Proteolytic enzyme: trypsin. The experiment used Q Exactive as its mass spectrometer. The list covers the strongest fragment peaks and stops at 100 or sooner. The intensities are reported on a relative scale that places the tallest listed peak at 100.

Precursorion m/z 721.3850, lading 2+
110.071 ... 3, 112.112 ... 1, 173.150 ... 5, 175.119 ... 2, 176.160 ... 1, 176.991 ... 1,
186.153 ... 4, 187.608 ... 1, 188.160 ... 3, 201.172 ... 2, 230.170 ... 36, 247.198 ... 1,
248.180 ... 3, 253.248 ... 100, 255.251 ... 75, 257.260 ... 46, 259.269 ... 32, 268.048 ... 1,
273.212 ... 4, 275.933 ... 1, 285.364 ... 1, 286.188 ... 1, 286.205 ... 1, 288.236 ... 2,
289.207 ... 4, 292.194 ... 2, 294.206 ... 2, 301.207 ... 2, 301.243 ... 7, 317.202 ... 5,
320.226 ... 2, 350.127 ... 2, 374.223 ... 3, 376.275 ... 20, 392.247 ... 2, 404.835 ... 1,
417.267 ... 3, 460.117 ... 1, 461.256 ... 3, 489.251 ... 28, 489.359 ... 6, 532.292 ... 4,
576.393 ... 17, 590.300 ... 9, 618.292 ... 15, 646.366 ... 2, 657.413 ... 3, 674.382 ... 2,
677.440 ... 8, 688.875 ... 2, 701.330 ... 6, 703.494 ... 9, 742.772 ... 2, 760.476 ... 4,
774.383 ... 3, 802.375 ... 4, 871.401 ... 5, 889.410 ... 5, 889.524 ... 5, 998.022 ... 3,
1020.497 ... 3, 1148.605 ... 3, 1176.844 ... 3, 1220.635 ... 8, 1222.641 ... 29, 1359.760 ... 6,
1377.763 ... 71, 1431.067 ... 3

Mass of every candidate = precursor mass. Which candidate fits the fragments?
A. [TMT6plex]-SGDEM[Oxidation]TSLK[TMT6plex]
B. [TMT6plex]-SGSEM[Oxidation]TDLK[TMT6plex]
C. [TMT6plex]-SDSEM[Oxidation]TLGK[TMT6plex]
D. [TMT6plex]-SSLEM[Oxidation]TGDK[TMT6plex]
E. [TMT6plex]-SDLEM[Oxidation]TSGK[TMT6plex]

[TMT6plex]-SGDEM[Oxidation]TSLK[TMT6plex], listed as A. How many b and y ions does each candidate match? 8 for A, 6 for B, 2 for C, 3 for D and 2 for E.

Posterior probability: 0.99
What each peak is:
  230.170 cleaved tag
  289.207 a1
  317.202 b1
  374.223 b2
  376.275 y1
  461.256 a3
  489.251 b3
  489.359 y2
  576.393 y3
  590.300 a4
  618.292 b4
  677.440 y4
  701.330 b5-CH4SO
  760.476 y5-CH4SO
  802.375 b6-CH4SO
  889.410 b7-CH4SO
  889.524 y6-CH4SO